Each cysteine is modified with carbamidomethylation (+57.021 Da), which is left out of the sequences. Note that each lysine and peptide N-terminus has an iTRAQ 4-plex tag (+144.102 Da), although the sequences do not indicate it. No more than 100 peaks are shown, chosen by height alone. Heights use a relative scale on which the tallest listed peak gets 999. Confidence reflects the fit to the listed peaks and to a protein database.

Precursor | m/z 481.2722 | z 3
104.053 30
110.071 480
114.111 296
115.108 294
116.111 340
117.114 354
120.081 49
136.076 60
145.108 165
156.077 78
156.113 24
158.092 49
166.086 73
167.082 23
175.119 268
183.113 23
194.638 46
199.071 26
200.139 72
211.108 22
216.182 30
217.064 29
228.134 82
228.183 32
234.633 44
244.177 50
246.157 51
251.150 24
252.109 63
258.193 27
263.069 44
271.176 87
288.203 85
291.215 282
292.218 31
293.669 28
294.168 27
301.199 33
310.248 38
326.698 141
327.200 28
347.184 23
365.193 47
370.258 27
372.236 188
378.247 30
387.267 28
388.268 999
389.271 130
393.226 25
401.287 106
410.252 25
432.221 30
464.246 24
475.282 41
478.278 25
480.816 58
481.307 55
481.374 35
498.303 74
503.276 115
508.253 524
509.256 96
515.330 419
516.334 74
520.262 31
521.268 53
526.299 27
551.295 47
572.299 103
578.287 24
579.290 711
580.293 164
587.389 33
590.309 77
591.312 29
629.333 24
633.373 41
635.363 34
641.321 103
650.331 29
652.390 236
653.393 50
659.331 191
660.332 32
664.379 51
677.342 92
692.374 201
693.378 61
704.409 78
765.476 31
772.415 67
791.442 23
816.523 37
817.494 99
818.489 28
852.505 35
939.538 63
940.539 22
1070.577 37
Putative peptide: VQMSSLHNIIR
Confidence: 99%
Lower-ranked matches: none close
PTMs: only the fixed ones; Theoretical neutral mass: 1440.7993 Da; Backbone bonds with an ion: 10 of 10; Protein: Dynein axonemal heavy chain 8 (Dnah8, Q91XQ0); Residues: 1902-1912; Organism: Mus musculus
Identified fragments:
104.053	imm(M)
110.071	imm(H)
114.111	tag reporter
115.108	tag reporter
116.111	tag reporter
117.114	tag reporter
145.108	tag ion
158.092	y1-17
175.119	y1
216.182	a1
244.177	b1
271.176	y2-17
288.203	y2
326.698	y5(2+)
327.200	y5(2+) M+1
365.193	int LHN
372.236	b2
401.287	y3
464.246	b7(2+)
475.282	a3
478.278	int LHNI
498.303	y4-17
503.276	b3
515.330	y4
516.334	y4 M+1
521.268	b8(2+)
572.299	b4-18
590.309	b4
591.312	b4 M+1
635.363	y5-17
652.390	y5
653.393	y5 M+1
659.331	b5-18
660.332	b5-18 M+1
677.342	b5
765.476	y6
772.415	b6-18
852.505	y7
939.538	y8
940.539	y8 M+1
1070.577	y9

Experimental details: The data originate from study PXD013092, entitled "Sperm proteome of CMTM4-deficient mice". The analysed material came from Mus musculus. Sample details: material: sperm; itraq mix: Cmtm4 knockout and wild type. Proteolysis was carried out with trypsin. Spectra were acquired on Q Exactive.